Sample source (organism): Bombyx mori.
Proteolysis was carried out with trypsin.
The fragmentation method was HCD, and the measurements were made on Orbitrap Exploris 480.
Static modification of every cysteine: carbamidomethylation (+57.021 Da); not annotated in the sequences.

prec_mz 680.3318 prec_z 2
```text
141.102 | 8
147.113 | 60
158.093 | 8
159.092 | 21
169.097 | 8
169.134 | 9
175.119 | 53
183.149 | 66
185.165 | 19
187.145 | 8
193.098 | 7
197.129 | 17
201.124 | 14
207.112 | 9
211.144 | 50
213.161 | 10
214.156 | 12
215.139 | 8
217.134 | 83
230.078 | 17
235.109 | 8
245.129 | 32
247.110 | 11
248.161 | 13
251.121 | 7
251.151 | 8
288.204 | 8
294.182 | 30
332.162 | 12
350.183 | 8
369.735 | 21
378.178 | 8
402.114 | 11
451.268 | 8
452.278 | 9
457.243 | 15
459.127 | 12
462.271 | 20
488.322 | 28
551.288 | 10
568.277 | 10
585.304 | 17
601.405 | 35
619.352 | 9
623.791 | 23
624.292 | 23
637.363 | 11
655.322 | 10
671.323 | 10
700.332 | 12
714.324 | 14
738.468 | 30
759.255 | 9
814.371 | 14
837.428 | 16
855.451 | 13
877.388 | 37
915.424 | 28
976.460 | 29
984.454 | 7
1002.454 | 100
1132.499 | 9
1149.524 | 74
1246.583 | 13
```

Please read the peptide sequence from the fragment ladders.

Converting the precursor at m/z 680.3318 (2+) to neutral mass gives 1358.649 Da.

y series, C-terminal end first, starting from the mass of water plus a proton (19.018):
y1 147.113: +128.095 = K
y2 294.182: +147.069 = F
y3 457.243: +163.061 = Y
y4 585.304: +128.061 = Q
y5 700.332: +115.028 = D
y6 814.371: +114.039 = N
y7 915.424: +101.053 = T
y8 1002.454: +87.030 = S
y9 1149.524: +147.070 = F
y10 1246.583: +97.059 = P
What is left from the last y ion to MH+: 113.07 = L/I

Peptide match LPFSTNDQYFK; calc. mass 1358.651 Da. Caveat: nothing in these steps tells L from I.

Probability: 99%
Identified fragments:
147.113 → y1
183.149 → a2
207.112 → int(FS-CO)
211.144 → b2
217.134 → int(PF-CO)
230.078 → int(ND)
235.109 → int(FS)
245.129 → int(PF)
294.182 → y2
332.162 → int(PFS)
457.243 → y3
568.277 → y4-NH3
585.304 → y4
623.791 → y10²⁺
624.292 → y10²⁺ M+1
671.323 → precursor-H2O²⁺
700.332 → y5
814.371 → y6
915.424 → y7
1002.454 → y8
1132.499 → y9-NH3
1149.524 → y9
1246.583 → y10